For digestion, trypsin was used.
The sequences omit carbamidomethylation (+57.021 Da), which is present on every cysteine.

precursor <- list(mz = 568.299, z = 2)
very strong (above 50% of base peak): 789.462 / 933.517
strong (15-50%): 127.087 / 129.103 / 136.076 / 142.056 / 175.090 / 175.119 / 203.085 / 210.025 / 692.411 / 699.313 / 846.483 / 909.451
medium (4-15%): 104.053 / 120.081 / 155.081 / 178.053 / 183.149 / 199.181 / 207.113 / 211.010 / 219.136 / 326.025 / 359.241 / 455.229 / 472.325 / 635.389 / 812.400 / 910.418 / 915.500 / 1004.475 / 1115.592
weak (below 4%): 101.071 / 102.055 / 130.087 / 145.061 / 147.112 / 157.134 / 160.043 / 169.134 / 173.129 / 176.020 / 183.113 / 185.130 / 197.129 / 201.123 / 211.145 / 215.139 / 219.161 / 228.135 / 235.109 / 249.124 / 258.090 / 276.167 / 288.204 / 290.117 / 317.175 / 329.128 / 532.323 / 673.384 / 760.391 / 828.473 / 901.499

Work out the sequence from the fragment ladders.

Neutral mass 1134.583 Da (precursor m/z 568.299, 2+).

y series from the C-terminal end, starting value H2O + H+ (19.018):
y1 175.119: +156.101 = R
y2 288.204: +113.085 = L/I
y3 359.241: +71.037 = A
y4 472.325: +113.084 = L/I
y5 635.389: +163.064 = Y
y6 692.411: +57.022 = G
y7 789.462: +97.051 = P
y8 846.483: +57.021 = G
y9 933.517: +87.034 = S
From the end of the y ladder to the whole peptide (MH+): 202.07 = maybe A + M, or D + S; order not shown

b ladder (N-terminus first), start = proton (1.007):
b2 203.085: +202.078 = maybe A + M, or D + S, or T + T; order not shown
b3 290.117: +87.032 = S

That gives {202.078}SGPGYLALR; these steps do not settle the rest. Mass does not tell L from I, so L stands for either.

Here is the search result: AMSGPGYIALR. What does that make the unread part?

- AM: calculated 202.078, observed 202.078
The peptide's calculated mass is 1134.586 Da.

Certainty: very strong, 99%
What each peak is: y9 at 933.517, y7 at 789.462, int(GP-CO) at 127.087, y8 at 846.483, a2 at 175.090, y6 at 692.411, b2 at 203.085, y1 at 175.119, Imm-Y at 136.076, y4 at 472.325, y3 at 359.241, y5 at 635.389, y9-H2O at 915.500, Imm-M at 104.053, int(GP) at 155.081, y2 at 288.204, int(IA-CO) at 157.134, b3 at 290.117, int(IA) at 185.130, int(SG) at 145.061, b4-H2O at 329.128